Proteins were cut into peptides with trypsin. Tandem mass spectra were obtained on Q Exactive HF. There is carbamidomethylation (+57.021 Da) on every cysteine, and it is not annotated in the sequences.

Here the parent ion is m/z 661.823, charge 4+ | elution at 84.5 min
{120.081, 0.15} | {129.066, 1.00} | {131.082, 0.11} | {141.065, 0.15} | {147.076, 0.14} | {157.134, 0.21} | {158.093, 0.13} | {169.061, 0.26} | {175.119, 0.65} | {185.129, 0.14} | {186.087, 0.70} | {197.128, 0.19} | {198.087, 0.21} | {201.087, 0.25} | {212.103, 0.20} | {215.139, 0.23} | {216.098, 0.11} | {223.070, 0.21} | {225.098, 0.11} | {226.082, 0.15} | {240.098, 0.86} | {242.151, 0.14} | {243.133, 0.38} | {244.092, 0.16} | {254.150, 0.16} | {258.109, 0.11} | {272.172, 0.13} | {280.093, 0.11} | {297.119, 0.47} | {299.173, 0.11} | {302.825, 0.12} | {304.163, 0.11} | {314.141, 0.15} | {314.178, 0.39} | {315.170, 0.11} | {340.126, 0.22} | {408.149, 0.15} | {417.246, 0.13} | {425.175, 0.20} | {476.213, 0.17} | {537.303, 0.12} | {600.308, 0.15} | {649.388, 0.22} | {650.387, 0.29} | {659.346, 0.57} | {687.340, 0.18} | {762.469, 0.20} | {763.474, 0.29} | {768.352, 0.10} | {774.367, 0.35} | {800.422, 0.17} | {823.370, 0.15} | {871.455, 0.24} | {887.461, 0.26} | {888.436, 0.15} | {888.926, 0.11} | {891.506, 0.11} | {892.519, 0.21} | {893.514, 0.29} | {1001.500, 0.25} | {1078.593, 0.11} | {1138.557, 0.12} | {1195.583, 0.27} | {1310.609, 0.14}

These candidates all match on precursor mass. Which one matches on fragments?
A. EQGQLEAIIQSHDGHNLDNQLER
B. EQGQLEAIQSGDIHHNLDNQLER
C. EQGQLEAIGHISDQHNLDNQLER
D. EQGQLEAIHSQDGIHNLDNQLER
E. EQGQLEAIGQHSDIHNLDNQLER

A
Count of matched b and y ions: 12 for A, 10 for B, 10 for C, 10 for D and 10 for E.

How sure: 0.99
Ions assigned: 158.093 [y1-NH3+], 175.119 [y1+], 240.098 [b2-H2O+], 258.109 [b2+], 297.119 [b3-H2O+], 299.173 [internal-GQL], 304.163 [y2+], 340.126 [internal-SHD], 417.246 [y3+], 425.175 [b4-H2O+], 659.346 [y5+], 774.367 [y6+], 823.370 [y14-NH3++], 887.461 [y7+], 888.436 [y15++], 1001.500 [y8+], 1138.557 [y9+], 1195.583 [y10+], 1310.609 [y11+]